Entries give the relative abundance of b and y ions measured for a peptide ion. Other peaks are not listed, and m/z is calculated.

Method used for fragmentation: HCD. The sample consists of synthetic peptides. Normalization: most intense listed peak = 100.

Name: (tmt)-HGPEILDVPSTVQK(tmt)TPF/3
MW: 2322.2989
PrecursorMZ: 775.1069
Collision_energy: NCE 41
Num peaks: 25
166.086 1 y1
212.629 3 b2^2
261.155 5 b3^2
263.139 36 y2
325.677 100 b4^2
364.187 6 y3
367.229 44 b1
382.219 53 b5^2
424.251 34 b2
425.255 6 y5^2
438.761 6 b6^2
496.274 59 b7^2
521.303 1 b3
545.808 1 b8^2
650.346 56 b4
721.445 13 y4
763.430 24 b5
849.503 13 y5
876.514 7 b6
948.572 5 y6
991.541 55 b7
1049.619 3 y7
1090.609 9 b8
1136.651 3 y8
1233.704 7 y9

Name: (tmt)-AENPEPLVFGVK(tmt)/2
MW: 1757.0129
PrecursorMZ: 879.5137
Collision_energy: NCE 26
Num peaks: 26
301.207 24 b1
376.276 56 y1
430.250 55 b2
475.344 10 y2
494.823 4 y7^2
532.366 40 y3
544.293 100 b3
607.871 5 y9^2
641.346 5 b4
664.892 2 y10^2
679.434 52 y4
729.414 2 y11^2
770.388 78 b5
778.502 15 y5
867.441 3 b6
891.586 3 y6
980.525 19 b7
988.639 82 y7
1079.593 36 b8
1117.682 7 y8
1214.735 77 y9
1226.662 22 b9
1283.683 9 b10
1328.778 29 y10
1382.752 23 b11
1457.820 13 y11

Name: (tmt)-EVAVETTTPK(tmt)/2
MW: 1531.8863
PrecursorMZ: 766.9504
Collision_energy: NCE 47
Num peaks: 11
359.213 100 b1
376.276 20 y1
458.281 58 b2
473.328 63 y2
529.318 72 b3
574.376 5 y3
628.387 25 b4
675.424 2 y4
757.429 19 b5
776.472 3 y5
858.477 5 b6

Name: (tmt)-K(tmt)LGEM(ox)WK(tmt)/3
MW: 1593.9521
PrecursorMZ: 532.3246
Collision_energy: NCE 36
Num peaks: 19
281.681 2 y2^2
294.218 41 b1^2
350.760 30 b2^2
355.199 2 y3^2
376.276 48 y1
379.270 27 b3^2
443.792 100 b4^2
517.309 13 b5^2
562.355 45 y2
587.428 6 b1
610.349 8 b6^2
700.512 3 b2
709.390 8 y3
757.534 3 b3
838.433 2 y4
886.576 13 b4
895.455 7 y5
1008.539 5 y6
1033.612 1 b5

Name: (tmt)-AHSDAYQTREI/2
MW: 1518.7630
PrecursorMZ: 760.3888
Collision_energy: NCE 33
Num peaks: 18
301.207 59 b1
356.185 6 b5^2
417.246 6 y3
438.266 29 b2
501.746 12 b7^2
518.293 6 y4
525.298 6 b3
610.289 12 y10^2
630.320 35 b9^2
640.325 100 b4
694.841 18 b10^2
711.362 12 b5
874.426 18 b6
880.452 76 y7
995.479 12 y8
1002.484 12 b7
1082.511 29 y9
1219.570 24 y10

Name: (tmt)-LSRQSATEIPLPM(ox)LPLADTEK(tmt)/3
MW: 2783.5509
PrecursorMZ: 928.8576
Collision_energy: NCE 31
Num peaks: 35
343.254 2 b1
376.276 9 y1
487.285 1 b7^2
501.787 19 y7^2
505.318 6 y2
551.806 28 b8^2
558.329 7 y8^2
606.366 20 y3
608.348 41 b9^2
656.875 30 b10^2
680.373 47 y10^2
713.417 61 b11^2
721.393 18 y4
761.943 6 b12^2
785.442 9 y12^2
792.430 20 y5
835.461 32 b13^2
872.515 2 b6
892.003 26 b14^2
905.514 8 y6
906.505 3 y14^2
940.529 1 b15^2
997.071 5 b16^2
1002.567 100 y7
1032.590 2 b17^2
1090.103 3 b18^2
1102.605 19 b8
1115.651 14 y8
1215.689 39 b9
1262.686 3 y9
1359.739 22 y10
1425.826 42 b11
1472.823 2 y11
1569.876 5 y12
1782.999 2 b14

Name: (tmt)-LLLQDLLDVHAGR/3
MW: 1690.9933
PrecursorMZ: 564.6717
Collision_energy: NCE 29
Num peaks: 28
175.119 3 y1
220.622 18 y4^2
232.140 6 y2
270.156 17 y5^2
303.178 19 y3
327.670 14 y6^2
343.254 5 b1
384.212 16 y7^2
440.236 36 y4
440.754 13 y8^2
456.338 30 b2
498.267 3 y9^2
539.305 29 y5
562.296 1 y10^2
569.422 40 b3
654.332 79 y6
695.419 5 b10^2
697.481 12 b4
730.937 3 b11^2
767.416 54 y7
812.508 100 b5
880.500 8 y8
925.592 37 b6
995.527 15 y9
1038.676 5 b7
1123.585 2 y10
1153.703 18 b8
1252.771 6 b9

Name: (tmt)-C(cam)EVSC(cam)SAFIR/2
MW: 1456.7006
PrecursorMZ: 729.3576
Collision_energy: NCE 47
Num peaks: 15
175.119 100 y1
288.203 9 y2
390.201 33 b1
435.271 8 y3
506.309 11 y4
519.243 69 b2
593.341 7 y5
618.312 46 b3
705.344 18 b4
753.371 3 y6
840.403 5 y7
865.375 10 b5
939.472 7 y8
952.407 16 b6
1023.444 4 b7

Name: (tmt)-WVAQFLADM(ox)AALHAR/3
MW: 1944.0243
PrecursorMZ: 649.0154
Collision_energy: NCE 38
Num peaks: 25
175.119 17 y1
192.111 3 y3^2
246.156 10 y2
248.653 2 y4^2
284.172 2 y5^2
319.690 1 y6^2
383.215 17 y3
393.208 3 y7^2
416.250 14 b1
450.721 3 y8^2
486.240 3 y9^2
496.299 19 y4
515.318 33 b2
567.336 22 y5
586.355 46 b3
638.373 30 y6
714.414 100 b4
785.409 8 y7
861.482 57 b5
900.436 10 y8
971.473 12 y9
974.566 9 b6
1045.603 2 b7
1084.557 3 y10
1160.630 4 b8

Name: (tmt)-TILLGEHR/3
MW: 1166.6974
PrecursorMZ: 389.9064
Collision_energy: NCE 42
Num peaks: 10
156.593 5 y2^2
175.119 45 y1
249.625 2 y4^2
312.178 38 y2
331.218 100 b1
441.220 2 y3
444.302 62 b2
498.242 21 y4
557.386 11 b3
611.326 6 y5

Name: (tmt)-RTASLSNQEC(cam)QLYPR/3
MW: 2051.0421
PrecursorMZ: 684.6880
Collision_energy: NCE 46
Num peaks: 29
175.119 89 y1
193.639 10 b1^2
244.163 10 b2^2
272.172 100 y2
279.682 6 b3^2
323.198 33 b4^2
379.740 13 b5^2
386.271 17 b1
423.256 17 b6^2
435.235 37 y3
480.277 33 b7^2
487.319 3 b2
544.307 20 b8^2
548.319 28 y4
558.356 8 b3
608.828 14 b9^2
645.388 22 b4
676.378 16 y5
688.843 4 b10^2
758.472 9 b5
836.408 22 y6
845.504 9 b6
959.547 15 b7
965.451 10 y7
1087.606 2 b8
1093.510 3 y8
1207.552 1 y9
1216.648 2 b9
1294.584 1 y10